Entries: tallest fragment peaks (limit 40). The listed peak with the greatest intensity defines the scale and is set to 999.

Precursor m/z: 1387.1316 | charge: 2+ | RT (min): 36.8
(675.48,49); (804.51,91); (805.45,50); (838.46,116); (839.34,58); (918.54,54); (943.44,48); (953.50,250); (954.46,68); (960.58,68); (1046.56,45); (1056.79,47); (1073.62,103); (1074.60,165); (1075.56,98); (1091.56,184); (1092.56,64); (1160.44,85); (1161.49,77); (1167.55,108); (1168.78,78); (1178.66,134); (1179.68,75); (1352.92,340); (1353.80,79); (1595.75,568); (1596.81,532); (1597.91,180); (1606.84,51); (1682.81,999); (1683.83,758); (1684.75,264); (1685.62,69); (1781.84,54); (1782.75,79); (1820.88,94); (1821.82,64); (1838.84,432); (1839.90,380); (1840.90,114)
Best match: YFNFISYGVSPDSETIDYEELER
Probability: 0.90
Also possible: none close
PTMs: none
Formula: C126H177N27O44
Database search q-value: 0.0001
Measured neutral mass: 2772.249 Da
Peaks accounted for:
(675.48,49) y5; (804.51,91) none; (805.45,50) none; (838.46,116) y6; (839.34,58) y6+i; (918.54,54) b7-NH3; (943.44,48) none; (953.50,250) y7; (954.46,68) y7+i; (960.58,68) none; (1046.56,45) none; (1056.79,47) none; (1073.62,103) b9-H2O; (1074.60,165) b9-NH3; (1075.56,98) b9-NH3+i; (1091.56,184) b9; (1092.56,64) none; (1160.44,85) b10-H2O; (1161.49,77) none; (1167.55,108) y9; (1168.78,78) none; (1178.66,134) b10; (1179.68,75) b10+i; (1352.92,340) none; (1353.80,79) none; (1595.75,568) y13; (1596.81,532) y13+i; (1597.91,180) none; (1606.84,51) b14; (1682.81,999) y14; (1683.83,758) y14+i; (1684.75,264) none; (1685.62,69) none; (1781.84,54) y15; (1782.75,79) none; (1820.88,94) b16; (1821.82,64) none; (1838.84,432) y16; (1839.90,380) y16+i; (1840.90,114) none

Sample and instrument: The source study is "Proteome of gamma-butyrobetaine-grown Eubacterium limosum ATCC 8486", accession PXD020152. This sample is of Eubacterium limosum origin. Conditions of this sample: strain: ATCC 8486; genome: CP019962.1; material: cells; treatment: gamma-butyrobetaine as growth substrate; dose: 50 mM; medium: defined anaerobic low salt medium. Protein cleavage by trypsin. What were the spectra measured on? Orbitrap Fusion. Fragment masses are of low resolution, good to about 0.5 m/z.